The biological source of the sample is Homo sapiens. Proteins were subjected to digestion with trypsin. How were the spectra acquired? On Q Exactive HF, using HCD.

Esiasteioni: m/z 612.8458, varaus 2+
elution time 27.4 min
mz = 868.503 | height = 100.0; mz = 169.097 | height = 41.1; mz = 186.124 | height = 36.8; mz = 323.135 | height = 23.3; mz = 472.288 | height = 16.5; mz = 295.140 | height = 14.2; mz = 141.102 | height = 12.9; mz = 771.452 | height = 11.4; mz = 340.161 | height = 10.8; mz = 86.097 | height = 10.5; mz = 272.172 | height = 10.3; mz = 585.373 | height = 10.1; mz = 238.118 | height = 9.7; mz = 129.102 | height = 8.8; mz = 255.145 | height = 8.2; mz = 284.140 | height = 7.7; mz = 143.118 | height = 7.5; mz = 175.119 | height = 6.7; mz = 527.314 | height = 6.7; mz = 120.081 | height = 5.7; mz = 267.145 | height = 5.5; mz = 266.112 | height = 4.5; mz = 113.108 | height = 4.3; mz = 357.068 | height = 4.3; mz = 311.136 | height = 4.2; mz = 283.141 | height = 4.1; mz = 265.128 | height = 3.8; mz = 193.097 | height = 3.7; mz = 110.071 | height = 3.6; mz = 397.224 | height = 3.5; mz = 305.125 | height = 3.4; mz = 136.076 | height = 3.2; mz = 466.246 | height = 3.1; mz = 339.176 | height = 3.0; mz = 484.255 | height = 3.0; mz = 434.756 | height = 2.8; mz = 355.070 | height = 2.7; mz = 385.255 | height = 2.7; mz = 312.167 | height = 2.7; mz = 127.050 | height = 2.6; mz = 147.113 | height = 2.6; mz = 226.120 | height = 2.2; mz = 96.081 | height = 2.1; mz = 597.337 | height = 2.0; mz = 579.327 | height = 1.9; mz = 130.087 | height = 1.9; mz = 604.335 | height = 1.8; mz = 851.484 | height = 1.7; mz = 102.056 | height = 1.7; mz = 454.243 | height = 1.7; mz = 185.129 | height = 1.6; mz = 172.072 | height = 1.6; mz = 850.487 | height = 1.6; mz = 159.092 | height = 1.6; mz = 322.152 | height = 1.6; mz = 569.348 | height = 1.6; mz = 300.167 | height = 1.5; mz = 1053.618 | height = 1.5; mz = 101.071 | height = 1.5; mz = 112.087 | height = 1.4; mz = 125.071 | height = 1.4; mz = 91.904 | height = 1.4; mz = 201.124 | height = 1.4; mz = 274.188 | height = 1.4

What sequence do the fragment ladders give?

Precursor m/z 612.8458, charge 2+, neutral mass 1223.677 Da.

We read the y series from the C-terminus, starting from water plus a proton (19.018):
y1 175.119: +156.101 = R
y2 272.172: +97.053 = P
y3 385.255: +113.083 = L/I
y4 472.288: +87.033 = S
y5 585.373: +113.085 = L/I
y6 771.452: +186.079 = W
y7 868.503: +97.051 = P
y8 1053.618: +185.115 = K(+57.02)
Between the last y ion and the whole peptide (MH+): 171.07 = a gap that could be G + N

With a proton (1.007) as the starting point, the b ladder from the N-terminus reads:
b2 172.072: +171.065 = a gap that could be G + N
b ion 454.243: +282.171 = a gap, left open

From these steps alone: [gap 171.065]K[Carbamidomethyl]PWLSLPR. I and L are not distinguished.

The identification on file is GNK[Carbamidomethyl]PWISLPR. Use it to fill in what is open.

GN accounts for the 171.065 gap (calc. 171.064).
Whole peptide: calculated 1223.677 Da, measured 1223.677.

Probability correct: 90%
Assigned peaks:
  86.097 imm L/I
  112.087 imm R-NH3
  159.092 imm W
  172.072 b2
  175.119 y1
  201.124 internal IS
  255.145 y2-NH3
  272.172 y2
  284.140 internal PW
  300.167 internal NK[Carbamidomethyl]
  339.176 b3-H2O
  340.161 b3-NH3
  385.255 y3
  397.224 internal PWI
  434.756 y7++
  454.243 b4
  472.288 y4
  484.255 internal PWIS
  527.314 y8++
  585.373 y5
  597.337 internal PWISL
  604.335 p-NH3++
  771.452 y6
  850.487 y7-H2O
  851.484 y7-NH3
  868.503 y7
  1053.618 y8